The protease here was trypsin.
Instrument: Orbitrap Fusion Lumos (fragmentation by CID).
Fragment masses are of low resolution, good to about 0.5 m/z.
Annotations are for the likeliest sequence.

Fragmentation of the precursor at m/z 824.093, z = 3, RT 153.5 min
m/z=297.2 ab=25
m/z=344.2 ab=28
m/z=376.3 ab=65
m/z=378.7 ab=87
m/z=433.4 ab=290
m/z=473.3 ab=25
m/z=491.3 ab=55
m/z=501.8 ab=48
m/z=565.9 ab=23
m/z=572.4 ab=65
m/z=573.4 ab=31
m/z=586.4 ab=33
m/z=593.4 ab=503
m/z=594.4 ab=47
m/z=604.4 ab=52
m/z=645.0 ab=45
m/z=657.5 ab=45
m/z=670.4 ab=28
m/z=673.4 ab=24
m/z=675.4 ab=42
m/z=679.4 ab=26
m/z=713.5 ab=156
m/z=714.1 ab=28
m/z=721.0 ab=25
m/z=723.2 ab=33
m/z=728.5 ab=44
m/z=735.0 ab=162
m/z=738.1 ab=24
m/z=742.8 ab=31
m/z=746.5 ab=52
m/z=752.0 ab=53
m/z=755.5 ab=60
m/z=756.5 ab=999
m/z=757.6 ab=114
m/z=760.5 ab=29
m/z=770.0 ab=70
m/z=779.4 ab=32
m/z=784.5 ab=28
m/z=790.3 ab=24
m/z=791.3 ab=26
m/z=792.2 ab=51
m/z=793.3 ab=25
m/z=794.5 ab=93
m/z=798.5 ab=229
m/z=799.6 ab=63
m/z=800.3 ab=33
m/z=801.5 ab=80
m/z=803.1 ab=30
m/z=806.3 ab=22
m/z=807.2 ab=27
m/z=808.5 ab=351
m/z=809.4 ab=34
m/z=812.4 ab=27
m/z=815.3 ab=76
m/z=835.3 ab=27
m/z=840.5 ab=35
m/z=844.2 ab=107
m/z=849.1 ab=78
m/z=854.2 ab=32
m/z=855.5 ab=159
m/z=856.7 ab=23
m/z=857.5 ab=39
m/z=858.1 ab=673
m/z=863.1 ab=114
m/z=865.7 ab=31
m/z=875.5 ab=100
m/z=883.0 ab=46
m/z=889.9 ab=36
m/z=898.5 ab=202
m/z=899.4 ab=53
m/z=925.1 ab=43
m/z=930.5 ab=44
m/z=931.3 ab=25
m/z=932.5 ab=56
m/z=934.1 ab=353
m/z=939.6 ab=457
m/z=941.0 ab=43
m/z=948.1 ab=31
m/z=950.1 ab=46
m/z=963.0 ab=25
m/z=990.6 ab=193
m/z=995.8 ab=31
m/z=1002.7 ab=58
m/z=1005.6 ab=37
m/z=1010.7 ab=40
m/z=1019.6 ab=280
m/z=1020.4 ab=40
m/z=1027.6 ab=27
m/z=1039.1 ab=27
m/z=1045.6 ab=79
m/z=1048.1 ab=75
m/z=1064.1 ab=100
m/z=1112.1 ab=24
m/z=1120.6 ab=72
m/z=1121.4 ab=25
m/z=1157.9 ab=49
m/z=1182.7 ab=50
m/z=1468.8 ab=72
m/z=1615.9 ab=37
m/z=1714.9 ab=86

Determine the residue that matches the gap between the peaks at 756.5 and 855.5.
Observed 99.0, residue mass 99.1, matched to valine (V).

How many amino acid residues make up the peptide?
Its length is 20 residues.

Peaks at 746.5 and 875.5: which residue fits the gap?
Delta = 129.0; match: glutamate (E) (residue mass 129.0).

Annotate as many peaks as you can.
- y1, 376.3
- y2, 433.4
- y3, 593.4
- y4, 756.5
- y4^2, 378.7
- y5, 855.5
- y6, 1002.7
- y7^2, 565.9
- y10^2, 713.5
- y11^2, 770.0
- y12^2, 798.5
- y13^2, 863.1
- y14^2, 898.5
- y15^2, 934.1
- y16^2, 990.6
- y17^2, 1064.1
- b3, 344.2
- b4, 491.3
- b5, 604.4
- b6, 675.4
- b7, 746.5
- b8, 875.5
- b9, 932.5
- b10, 1045.6
- b11, 1182.7
- b14, 1468.8
- b14^2, 735.0
- b15, 1615.9
- b15^2, 808.5
- b16, 1714.9
- b16^2, 858.1
- b17^2, 939.6
- b18^2, 1019.6
- b19^2, 1048.1
- b4-H2O, 473.3
- b5-H2O, 586.4
- b6-H2O, 657.5
- b7-H2O, 728.5
- b8-H2O, 857.5
- b10-H2O, 1027.6
- y4 M+1, 757.6
- y5 M+1, 856.7

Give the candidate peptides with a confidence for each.
TELFIAAEGIHTGQFVYC[Carbamidomethyl]GK[TMT6plex]
Estimated probability: 99%

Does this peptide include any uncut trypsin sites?
Missed cleavages: none.

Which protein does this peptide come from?
Large ribosomal subunit protein uL2 (RPL8, P62917), residues 73 to 92.

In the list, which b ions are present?
b3, b4, b5, b6, b7, b8, b9, b10, b11, b14, b15, b16, b17, b18 and b19.